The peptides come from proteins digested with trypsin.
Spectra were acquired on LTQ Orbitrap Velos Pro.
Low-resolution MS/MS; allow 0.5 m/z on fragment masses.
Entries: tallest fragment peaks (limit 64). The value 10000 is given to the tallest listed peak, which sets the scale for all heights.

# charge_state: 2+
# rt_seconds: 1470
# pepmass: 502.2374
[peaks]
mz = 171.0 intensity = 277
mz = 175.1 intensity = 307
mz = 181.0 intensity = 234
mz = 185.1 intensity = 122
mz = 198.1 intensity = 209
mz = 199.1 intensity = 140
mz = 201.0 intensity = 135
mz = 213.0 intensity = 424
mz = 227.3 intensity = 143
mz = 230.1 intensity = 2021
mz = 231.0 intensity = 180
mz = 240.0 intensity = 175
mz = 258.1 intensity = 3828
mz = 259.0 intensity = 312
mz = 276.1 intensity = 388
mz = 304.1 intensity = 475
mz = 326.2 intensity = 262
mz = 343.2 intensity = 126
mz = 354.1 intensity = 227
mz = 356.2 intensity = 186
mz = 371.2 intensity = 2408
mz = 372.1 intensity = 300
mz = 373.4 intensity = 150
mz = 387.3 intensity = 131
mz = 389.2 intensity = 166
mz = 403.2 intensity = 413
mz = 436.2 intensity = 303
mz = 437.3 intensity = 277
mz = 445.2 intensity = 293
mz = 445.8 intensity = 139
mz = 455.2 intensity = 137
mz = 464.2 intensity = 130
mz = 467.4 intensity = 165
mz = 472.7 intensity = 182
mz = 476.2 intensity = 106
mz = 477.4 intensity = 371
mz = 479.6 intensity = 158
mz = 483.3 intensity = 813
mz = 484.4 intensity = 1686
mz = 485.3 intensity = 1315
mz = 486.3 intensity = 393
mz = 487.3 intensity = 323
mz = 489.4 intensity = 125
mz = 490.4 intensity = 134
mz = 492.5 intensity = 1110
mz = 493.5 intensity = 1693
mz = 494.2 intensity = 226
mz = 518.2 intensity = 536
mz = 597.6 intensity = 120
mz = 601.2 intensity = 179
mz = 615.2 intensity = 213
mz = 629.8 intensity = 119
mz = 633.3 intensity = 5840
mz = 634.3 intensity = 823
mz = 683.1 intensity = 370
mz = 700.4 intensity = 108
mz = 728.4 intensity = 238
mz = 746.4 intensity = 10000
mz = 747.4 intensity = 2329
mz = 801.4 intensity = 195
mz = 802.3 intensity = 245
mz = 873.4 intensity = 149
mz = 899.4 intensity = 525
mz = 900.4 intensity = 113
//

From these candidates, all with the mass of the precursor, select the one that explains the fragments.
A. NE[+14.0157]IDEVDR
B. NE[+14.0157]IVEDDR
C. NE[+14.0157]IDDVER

Chosen: C (NE[+14.0157]IDDVER).

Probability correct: 0.90
Annotation: 175.1 y1, 304.1 y2, 403.2 y3, 518.2 y4, 633.3 y5, 746.4 y6, 445.2 y7++, 258.1 b2, 371.2 b3, 615.2 y5-H2O, 728.4 y6-H2O, 354.1 b3-NH3, 230.1 a2, 493.5 p-H2O++, 372.1 b3 iso1, 634.3 y5 iso1, 747.4 y6 iso1